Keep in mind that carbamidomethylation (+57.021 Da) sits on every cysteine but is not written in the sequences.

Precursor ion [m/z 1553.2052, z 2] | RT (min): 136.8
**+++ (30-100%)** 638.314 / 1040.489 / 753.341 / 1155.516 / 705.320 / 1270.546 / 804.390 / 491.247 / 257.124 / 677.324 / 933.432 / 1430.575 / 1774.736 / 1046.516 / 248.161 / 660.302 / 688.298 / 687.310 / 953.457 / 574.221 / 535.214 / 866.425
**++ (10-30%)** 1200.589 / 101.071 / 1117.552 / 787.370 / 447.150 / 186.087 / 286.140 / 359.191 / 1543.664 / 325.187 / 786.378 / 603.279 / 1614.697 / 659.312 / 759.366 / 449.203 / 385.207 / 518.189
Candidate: AGQYDGLVELATICALCN[+0.9840]DSSLDFNETK
Confidence: confident
Modified residues: deamidation on N18; Formula: C131H205N33O50S2; Calculated mass: 3104.3954 Da; Matched intensity: 91%; Bond coverage: 20 of 27; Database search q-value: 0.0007; Taxon: Mus musculus; Measured neutral mass: 3104.396 Da; Order not fixed by the main ion series: A1-Q3, Y4-D5, G6-L7, T12-I13, N25-E26, T27-K28
Peak identities: y2 248.161 | y4 491.247 | y5 638.314 | y6 753.341 | y7 866.425 | y8 953.457 | y9 1040.489 | y10 1155.516 | y11 1270.546 | y12 1430.575 | y13 1543.664 | y14 1614.697 | y15 1774.736 | b3 257.124 | b5 535.214 | b7 705.320 | b8 804.390 | b9 933.432 | b10 1046.516 | b11 1117.552 | y3-H2O 359.191 | b5-NH3 518.189 | b6-H2O 574.221 | b7-H2O 687.310 | b7-NH3 688.298 | b8-H2O 786.378 | b8-NH3 787.370 | b12-H2O 1200.589 | a2 101.071 | a7 677.324 | int(GQ) 186.087 | int(DGL) 286.140 | int(DGLV) 385.207 | int(YDGL) 449.203

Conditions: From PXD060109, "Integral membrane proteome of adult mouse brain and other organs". Material from Mus musculus was analysed. The sample: genotype: wild type; material: skeletal muscle; extract: integral membrane fraction (carbonate-extracted); time: adult. The proteins underwent trypsin digestion.